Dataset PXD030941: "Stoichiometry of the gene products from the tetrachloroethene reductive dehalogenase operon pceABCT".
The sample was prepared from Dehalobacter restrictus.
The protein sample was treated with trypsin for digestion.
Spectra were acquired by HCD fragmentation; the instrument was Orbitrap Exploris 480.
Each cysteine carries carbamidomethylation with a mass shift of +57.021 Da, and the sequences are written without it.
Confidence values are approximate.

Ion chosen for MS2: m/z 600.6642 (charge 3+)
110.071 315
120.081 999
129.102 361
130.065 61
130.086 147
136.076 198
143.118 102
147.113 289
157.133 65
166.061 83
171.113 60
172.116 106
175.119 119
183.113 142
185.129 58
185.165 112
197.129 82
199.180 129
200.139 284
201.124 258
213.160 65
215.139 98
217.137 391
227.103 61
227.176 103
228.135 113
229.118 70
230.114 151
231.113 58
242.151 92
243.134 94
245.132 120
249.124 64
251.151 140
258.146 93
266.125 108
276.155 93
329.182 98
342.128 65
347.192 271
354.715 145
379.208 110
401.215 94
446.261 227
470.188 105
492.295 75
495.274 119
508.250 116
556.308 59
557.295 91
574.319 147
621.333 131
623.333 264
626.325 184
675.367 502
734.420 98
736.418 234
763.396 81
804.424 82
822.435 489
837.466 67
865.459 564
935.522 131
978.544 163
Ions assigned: 147.113 = y1 +K; 276.155 = y2 +E; 347.192 = y3 +A; 446.261 = y4 +V; 574.319 = y5 +Q; 675.367 = y6 +T; 822.435 = y7 +F; 935.522 = y8 +I; 245.132 = b2 +ML; 495.274 = b4 +LH; 623.333 = b5 +Q; 736.418 = b6 +L; 865.459 = b7 +E; 978.544 = b8 +I; 129.102 = y1-H2O; 130.086 = y1-NH3; 258.146 = y2-H2O; 329.182 = y3-H2O; 556.308 = y5-H2O; 557.295 = y5-NH3; 804.424 = y7-H2O; 217.137 = a2; 837.466 = a7; 143.118 = int VA-CO; 171.113 = int VA; 199.180 = int LL-CO; 200.139 = int QV-CO; 215.139 = int LE-CO; 227.176 = int LL; 228.135 = int QV; 230.114 = int TQ; 231.113 = int FT-H2O; 242.151 = int QL; 243.134 = int LE; 249.124 = int FT; 251.151 = int LH; 266.125 = int HQ; 379.208 = int LHQ; 492.295 = int LLHQ; 508.250 = int HQLE; 110.071 = immonium H; 120.081 = immonium F
Assignment: MLLHQLEIFTQVAEK
Match confidence: 0.99
PTMs: none | Molecular formula: C82H134N20O23S | Calculated monoisotopic mass: 1798.9651 Da | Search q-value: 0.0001 | Neutral mass: 1798.971 Da